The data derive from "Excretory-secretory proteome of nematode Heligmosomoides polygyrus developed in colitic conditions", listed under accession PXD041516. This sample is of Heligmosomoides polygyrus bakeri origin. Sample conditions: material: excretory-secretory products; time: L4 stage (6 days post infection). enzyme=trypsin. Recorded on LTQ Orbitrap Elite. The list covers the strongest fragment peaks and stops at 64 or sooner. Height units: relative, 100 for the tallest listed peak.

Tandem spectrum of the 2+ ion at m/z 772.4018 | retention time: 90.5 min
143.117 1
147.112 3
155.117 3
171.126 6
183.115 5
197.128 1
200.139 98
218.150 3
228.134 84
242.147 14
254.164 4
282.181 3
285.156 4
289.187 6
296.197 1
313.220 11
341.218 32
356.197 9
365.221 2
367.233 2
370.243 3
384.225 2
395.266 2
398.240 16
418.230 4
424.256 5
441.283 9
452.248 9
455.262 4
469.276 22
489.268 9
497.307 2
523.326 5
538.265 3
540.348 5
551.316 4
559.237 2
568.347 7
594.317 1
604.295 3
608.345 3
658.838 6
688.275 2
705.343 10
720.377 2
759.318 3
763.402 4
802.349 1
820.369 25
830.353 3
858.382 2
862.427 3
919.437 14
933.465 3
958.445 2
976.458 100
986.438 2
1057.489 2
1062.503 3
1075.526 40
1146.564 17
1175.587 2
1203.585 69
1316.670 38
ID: NILGAVGVDTDAEAAK (secure, 99%)
Molecular formula: C65H110N18O25
Theoretical neutral mass: 1542.7890 Da
Precursor error: +0.1 ppm
Explained intensity: 89%
Cleavages seen: 14 of 15
Precursor neutral mass: 1542.789 Da
Order taken from the database: N1-I2
Fragment matches: {"147.112": "y1", "200.139": "a2", "218.150": "y2", "228.134": "b2", "242.147": "internal LGA", "285.156": "internal GAVG", "289.187": "y3", "313.220": "a3", "341.218": "b3", "370.243": "a4", "398.240": "b4", "418.230": "y4", "441.283": "a5", "452.248": "b5-NH3", "469.276": "b5", "489.268": "y5", "538.265": "y11^2", "540.348": "a6", "551.316": "b6-NH3", "568.347": "b6", "604.295": "y6", "608.345": "b7-NH3", "658.838": "y14^2", "705.343": "y7", "763.402": "precursor-H2O^2", "820.369": "y8", "919.437": "y9", "958.445": "y10-H2O", "976.458": "y10", "1075.526": "y11", "1146.564": "y12", "1203.585": "y13", "1316.670": "y14"}